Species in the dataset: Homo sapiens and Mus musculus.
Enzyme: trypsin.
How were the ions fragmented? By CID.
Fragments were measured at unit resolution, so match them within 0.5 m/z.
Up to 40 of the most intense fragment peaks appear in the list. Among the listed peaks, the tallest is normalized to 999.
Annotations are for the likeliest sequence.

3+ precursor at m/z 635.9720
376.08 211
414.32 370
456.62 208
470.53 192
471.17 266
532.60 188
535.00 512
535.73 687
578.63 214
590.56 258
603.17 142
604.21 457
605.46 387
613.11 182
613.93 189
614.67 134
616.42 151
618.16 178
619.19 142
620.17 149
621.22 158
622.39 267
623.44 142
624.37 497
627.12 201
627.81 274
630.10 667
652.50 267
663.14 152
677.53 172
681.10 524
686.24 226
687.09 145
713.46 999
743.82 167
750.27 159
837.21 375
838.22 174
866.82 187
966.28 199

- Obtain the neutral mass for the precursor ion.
  1904.894 Da = 3 × (m/z − 1.00728).

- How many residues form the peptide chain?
  The peptide is 14 residues long.

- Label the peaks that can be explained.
  y4 535.00
y6 750.27
y7 837.21
y8 966.28
y10^2+ 605.46
b5^2+ 414.32
b7^2+ 535.73
b8^2+ 578.63
b9^2+ 622.39
b10^2+ 686.24
b11^2+ 743.82
b13^2+ 866.82
y5 or y11^2+ 663.14
p-H2O^3+ 630.10
y7 isotope 838.22

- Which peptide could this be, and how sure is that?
  [TMT6plex]-HTLDMLESSQDNMR, very strong, 99%

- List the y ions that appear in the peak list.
  y4, y6, y7, y8 and y10.

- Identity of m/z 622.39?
  At m/z 622.39: b9^2+, corresponding to the first 9 residues (HTLDMLESS), charge 2+.

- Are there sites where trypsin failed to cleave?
  No, none.